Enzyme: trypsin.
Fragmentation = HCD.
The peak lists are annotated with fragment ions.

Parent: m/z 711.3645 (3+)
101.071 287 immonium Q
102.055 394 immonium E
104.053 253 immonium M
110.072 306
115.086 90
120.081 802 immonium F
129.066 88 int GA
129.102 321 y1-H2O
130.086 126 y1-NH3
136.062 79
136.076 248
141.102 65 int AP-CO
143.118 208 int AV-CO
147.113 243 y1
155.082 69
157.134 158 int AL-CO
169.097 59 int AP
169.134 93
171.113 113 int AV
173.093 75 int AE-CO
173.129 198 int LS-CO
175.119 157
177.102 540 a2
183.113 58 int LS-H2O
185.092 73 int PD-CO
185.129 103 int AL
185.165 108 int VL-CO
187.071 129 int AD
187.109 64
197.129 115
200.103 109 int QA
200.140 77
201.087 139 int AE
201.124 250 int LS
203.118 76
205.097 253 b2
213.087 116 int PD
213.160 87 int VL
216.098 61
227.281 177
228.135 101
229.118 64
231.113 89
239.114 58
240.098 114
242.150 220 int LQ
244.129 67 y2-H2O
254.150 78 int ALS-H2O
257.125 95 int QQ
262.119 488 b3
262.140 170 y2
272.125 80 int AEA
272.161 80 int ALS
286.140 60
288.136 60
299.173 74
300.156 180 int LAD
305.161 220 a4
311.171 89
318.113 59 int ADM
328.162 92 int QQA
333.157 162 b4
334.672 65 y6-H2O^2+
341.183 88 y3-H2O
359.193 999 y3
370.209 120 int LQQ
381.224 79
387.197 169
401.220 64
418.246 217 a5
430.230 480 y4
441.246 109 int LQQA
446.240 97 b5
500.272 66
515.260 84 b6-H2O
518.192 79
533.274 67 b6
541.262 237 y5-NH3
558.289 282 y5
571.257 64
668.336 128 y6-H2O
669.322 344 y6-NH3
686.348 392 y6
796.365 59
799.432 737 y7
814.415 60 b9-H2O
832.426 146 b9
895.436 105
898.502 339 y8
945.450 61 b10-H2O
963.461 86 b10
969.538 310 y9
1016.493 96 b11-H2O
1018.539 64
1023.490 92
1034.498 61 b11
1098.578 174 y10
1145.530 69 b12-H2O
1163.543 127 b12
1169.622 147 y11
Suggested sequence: GFGALSLADMAEAVLQQAPDK
Estimated confidence: 0.99
Elemental formula: C93H150N24O31S
Matched intensity: 81%
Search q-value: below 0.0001
Order not shown by the fragments: G1-F2, L7-D9